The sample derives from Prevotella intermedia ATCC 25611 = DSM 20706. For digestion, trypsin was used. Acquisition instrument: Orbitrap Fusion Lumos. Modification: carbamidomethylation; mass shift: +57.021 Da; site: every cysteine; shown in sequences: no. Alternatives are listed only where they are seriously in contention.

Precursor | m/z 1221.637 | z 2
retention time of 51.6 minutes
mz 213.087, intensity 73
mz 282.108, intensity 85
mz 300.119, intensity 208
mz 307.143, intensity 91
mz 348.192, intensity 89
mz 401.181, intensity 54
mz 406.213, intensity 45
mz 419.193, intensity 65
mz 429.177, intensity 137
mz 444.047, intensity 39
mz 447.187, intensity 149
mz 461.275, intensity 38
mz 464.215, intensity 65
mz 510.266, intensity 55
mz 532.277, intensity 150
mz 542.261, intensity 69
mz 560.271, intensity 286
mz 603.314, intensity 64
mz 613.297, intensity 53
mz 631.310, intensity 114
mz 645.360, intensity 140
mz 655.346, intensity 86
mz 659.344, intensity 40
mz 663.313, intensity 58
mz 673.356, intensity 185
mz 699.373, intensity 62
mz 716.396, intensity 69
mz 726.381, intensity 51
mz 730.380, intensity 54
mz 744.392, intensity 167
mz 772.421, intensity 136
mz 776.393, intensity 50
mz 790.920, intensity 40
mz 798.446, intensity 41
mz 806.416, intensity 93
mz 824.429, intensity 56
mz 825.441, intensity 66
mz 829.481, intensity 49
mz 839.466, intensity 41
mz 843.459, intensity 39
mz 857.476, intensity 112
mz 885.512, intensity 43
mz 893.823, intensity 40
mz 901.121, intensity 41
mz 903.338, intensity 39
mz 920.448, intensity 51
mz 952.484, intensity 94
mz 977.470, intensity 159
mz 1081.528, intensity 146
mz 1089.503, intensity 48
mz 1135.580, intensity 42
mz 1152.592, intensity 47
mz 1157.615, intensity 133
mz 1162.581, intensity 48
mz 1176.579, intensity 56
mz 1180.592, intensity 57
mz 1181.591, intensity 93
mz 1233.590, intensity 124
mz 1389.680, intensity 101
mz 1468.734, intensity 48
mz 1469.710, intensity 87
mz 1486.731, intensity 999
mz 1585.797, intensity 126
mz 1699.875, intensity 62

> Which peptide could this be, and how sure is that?
LAPDSFLLVPGVGAQGGSLQEVCK
Certainty: 99%
Alternative assignments: none in contention

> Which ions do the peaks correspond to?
{"int PD": 213.087, "int PDS-H2O": 282.108, "int PDS": 300.119, "y2": 307.143, "int SFL": 348.192, "y3": 406.213, "int PDSF": 447.187, "int SFLL": 461.275, "int PGVGAQ": 510.266, "int PDSFL": 560.271, "a6": 603.314, "b6-H2O": 613.297, "b6": 631.310, "y5": 663.313, "int PDSFLL": 673.356, "a7": 716.396, "b7-H2O": 726.381, "b7": 744.392, "y6": 776.393, "a8": 829.481, "b8-H2O": 839.466, "b8": 857.476, "y8": 920.448, "y9": 977.470, "y12": 1233.590, "y14": 1389.680, "y15-NH3": 1469.710, "y15": 1486.731, "y16": 1585.797}

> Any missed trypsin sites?
Count: 0.

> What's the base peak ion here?
m/z 1486.731 is identified as y15, representing the last 15 residues (PGVGAQGGSLQEVCK), charge 1+.